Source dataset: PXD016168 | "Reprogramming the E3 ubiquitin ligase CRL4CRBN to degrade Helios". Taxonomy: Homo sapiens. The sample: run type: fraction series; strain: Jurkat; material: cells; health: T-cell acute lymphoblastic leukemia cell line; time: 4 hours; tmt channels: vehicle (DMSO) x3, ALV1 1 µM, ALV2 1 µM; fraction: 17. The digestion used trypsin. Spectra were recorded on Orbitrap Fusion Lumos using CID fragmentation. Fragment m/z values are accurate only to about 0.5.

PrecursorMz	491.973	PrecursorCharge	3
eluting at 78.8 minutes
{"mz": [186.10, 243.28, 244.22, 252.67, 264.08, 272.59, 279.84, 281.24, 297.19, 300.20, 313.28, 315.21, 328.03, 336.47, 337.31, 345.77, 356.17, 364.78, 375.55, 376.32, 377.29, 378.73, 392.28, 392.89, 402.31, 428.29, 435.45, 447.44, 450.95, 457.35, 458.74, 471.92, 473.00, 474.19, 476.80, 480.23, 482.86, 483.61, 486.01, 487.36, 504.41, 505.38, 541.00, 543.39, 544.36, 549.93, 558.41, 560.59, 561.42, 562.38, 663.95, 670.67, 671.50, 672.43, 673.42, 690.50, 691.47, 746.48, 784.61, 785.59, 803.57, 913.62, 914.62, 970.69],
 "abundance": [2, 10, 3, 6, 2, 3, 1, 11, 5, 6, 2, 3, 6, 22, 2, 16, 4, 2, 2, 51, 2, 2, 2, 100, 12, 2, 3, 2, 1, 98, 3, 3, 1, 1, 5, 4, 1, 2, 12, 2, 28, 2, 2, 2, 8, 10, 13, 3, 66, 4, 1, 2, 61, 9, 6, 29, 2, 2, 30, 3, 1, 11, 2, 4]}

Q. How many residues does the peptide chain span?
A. The peptide is 9 residues long.

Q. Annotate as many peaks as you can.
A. 376.32 y(1) +K(tmt) | 504.41 y(2) +Q | 561.42 y(3) +G | 281.24 y(3)^2 | 690.50 y(4) +E | 345.77 y(4)^2 | 803.57 y(5) +L | 558.41 b(3) +(tmt)-TVQ | 671.50 b(4) +I | 336.47 b(4)^2 | 784.61 b(5) +L | 392.89 b(5)^2 | 913.62 b(6) +E | 457.35 b(6)^2 | 970.69 b(7) +G | 549.93 b(8)^2 +Q | 543.39 y(3)-H2O | 544.36 y(3)-NH3 | 476.80 b(7)-H2O^2 | 541.00 b(8)-H2O^2 | 402.31 a(2) or y(5)^2 | 377.29 y(1) iso1 | 505.38 y(2) iso1 | 562.38 y(3) iso1 | 672.43 b(4) iso1 | 691.47 y(4) iso1 | 785.59 b(5) iso1 | 914.62 b(6) iso1

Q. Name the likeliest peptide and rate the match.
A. (tmt)-TVQILEGQK(tmt)
Confidence in the match: 0.99

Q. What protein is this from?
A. Mitotic checkpoint serine/threonine-protein kinase BUB1 beta (BUB1B, O60566), residues 932 to 940.

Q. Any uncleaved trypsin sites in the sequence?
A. None present.